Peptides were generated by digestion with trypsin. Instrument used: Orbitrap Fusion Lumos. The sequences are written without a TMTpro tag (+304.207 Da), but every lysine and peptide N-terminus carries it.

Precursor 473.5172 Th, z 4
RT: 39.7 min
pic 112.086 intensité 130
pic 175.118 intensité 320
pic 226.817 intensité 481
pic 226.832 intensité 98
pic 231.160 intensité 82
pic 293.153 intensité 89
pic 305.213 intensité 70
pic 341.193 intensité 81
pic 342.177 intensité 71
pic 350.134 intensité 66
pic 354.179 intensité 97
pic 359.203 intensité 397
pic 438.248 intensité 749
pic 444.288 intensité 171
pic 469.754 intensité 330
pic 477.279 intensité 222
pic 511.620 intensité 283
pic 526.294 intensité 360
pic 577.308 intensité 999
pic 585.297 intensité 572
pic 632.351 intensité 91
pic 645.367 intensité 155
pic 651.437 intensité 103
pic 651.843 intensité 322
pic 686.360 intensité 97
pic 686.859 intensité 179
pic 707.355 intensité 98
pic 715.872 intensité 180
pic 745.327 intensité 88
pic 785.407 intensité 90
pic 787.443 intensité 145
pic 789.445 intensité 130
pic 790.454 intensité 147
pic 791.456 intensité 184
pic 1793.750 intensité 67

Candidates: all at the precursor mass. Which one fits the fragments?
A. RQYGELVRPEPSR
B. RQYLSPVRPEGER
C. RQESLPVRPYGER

The answer is RQYGELVRPEPSR, option A. b and y ions that find a matching peak: 11 for A, 4 for B and 4 for C.

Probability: 0.99
Peak annotations: 112.09 [immonium R-NH3], 175.12 [y1+], 231.16 [b1++], 293.15 [y5++], 305.21 [tag ion], 341.19 [y3-H2O+], 342.18 [y3-NH3+], 350.13 [internal YGE], 359.20 [y3+], 469.75 [b5++], 477.28 [y8++], 511.62 [b10+++], 526.29 [b6++], 585.30 [y5+], 645.37 [b8-NH3++], 651.84 [y11++], 707.36 [y12-NH3++], 715.87 [y12++]